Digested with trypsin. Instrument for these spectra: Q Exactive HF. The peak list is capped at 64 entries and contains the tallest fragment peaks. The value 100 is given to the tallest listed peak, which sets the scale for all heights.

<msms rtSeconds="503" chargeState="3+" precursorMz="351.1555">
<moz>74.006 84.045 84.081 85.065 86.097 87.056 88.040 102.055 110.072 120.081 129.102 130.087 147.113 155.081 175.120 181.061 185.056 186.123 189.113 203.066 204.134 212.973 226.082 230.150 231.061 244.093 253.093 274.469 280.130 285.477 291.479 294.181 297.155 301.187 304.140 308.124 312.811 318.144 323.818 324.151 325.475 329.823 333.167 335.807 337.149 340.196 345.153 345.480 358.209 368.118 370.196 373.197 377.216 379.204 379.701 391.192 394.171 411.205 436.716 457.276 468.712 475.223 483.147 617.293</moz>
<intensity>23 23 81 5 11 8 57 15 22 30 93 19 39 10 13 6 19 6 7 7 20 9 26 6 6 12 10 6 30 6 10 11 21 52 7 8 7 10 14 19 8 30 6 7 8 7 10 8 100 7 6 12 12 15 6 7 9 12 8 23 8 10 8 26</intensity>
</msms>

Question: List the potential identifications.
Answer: DDHDKM[Oxidation]FK 99%

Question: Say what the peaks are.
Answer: y1-H2O (129.102), immonium K-NH3 (84.081), a1 (88.040), y1 (147.113), parent-CH4SO(3+) (329.823), immonium F (120.081), immonium H (110.072), y1-NH3 (130.087), y6-CH4SO(2+) (379.204), y6(2+) (411.205), y3-CH4SO (377.216), y2 (294.181), parent-H2O(3+) (345.153), b4 (483.147), y7(2+) (468.712), y7-CH4SO(2+) (436.716), parent-NH3(3+) (345.480), y7(3+) (312.811), b3 (368.118), a2 (203.066), y6(3+) (274.469), b2 (231.061)